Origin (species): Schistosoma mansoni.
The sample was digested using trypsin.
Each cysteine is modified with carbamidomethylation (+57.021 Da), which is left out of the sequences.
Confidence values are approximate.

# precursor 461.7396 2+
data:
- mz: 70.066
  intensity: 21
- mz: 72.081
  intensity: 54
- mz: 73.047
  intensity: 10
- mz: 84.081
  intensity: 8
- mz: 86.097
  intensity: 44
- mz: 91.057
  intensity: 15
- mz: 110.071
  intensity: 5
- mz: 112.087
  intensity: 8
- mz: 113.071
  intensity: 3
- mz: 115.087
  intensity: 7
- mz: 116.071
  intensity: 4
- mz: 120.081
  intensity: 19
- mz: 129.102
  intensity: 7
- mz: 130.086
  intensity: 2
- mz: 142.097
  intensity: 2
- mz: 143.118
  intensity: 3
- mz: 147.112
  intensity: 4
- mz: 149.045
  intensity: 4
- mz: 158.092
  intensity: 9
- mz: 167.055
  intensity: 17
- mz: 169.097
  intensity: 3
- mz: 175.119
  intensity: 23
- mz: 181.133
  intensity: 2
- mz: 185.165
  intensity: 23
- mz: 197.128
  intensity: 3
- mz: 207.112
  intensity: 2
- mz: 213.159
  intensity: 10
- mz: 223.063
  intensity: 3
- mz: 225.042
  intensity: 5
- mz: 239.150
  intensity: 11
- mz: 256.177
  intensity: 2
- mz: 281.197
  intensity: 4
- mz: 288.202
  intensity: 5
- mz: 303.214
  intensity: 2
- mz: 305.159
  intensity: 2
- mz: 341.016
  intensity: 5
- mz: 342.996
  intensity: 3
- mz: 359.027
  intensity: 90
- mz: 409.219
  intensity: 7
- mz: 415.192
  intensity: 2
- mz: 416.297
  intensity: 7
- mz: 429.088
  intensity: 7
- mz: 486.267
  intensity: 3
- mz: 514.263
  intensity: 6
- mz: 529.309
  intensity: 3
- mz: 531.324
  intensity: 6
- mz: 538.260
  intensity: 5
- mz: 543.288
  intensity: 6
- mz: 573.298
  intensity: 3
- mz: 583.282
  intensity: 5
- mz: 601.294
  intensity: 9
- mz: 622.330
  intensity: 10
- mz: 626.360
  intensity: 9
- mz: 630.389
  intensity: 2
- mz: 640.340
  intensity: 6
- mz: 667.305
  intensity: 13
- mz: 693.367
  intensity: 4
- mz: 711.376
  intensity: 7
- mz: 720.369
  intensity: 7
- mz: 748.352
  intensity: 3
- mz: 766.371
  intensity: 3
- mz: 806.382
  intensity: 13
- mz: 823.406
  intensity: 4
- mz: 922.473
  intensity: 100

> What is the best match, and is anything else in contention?
VREESFR
Confidence: secure, 99%

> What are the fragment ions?
922.473 p; 72.081 immonium V; 175.119 y1; 120.081 immonium F; 667.305 y5; 806.382 y6-NH3; 239.150 b2-NH3; 601.294 b5; 158.092 y1-NH3; 112.087 immonium R-NH3; 409.219 y3; 514.263 b4; 538.260 y4; 583.282 b5-H2O; 823.406 y6; 486.267 a4; 573.298 a5; 415.192 internal REE; 256.177 b2; 305.159 y2-NH3